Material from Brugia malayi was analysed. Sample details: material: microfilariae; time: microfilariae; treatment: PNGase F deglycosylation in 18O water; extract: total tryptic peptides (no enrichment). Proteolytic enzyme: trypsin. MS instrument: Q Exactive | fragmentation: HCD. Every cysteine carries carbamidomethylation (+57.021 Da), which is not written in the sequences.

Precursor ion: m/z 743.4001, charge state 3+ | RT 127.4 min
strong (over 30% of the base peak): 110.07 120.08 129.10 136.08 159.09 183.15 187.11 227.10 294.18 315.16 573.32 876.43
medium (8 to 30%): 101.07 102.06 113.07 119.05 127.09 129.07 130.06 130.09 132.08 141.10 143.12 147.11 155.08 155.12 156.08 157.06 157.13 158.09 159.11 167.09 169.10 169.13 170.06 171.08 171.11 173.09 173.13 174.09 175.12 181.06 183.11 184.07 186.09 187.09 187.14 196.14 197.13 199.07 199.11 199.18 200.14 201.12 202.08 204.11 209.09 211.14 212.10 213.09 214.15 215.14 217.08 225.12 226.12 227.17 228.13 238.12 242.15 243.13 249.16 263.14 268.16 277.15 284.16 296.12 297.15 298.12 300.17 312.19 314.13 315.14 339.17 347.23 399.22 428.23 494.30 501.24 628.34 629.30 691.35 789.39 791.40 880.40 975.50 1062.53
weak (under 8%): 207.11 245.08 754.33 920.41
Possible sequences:
  NSLWQIPITISVSSEPESIK (very strong, 99%)
Elemental formula: C100H162N24O33 | Monoisotopic mass: 2227.1736 Da | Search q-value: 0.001 | From protein: Aminopeptidase (bma-pam-1, A0A0H5S2I9) | Species: Brugia malayi | Order not shown by the fragments: N1-S2, I6-I10, S14-E15, P16-E17, S18-I19
Assigned peaks: 101.07 (immonium Q) | 102.06 (immonium E) | 129.10 (y1-H2O) | 130.09 (y1-NH3) | 147.11 (y1) | 159.09 (immonium W) | 174.09 (a2) | 184.07 (b2-H2O) | 202.08 (b2) | 294.18 (internal PIT-H2O) | 296.12 (internal SEP-H2O) | 297.15 (b3-H2O) | 312.19 (internal PIT) | 314.13 (internal SEP) | 315.16 (b3) | 347.23 (y3) | 428.23 (internal LWQ) | 501.24 (b4) | 573.32 (y5) | 629.30 (b5) | 789.39 (y7) | 876.43 (y8) | 975.50 (y9) | 1062.53 (y10)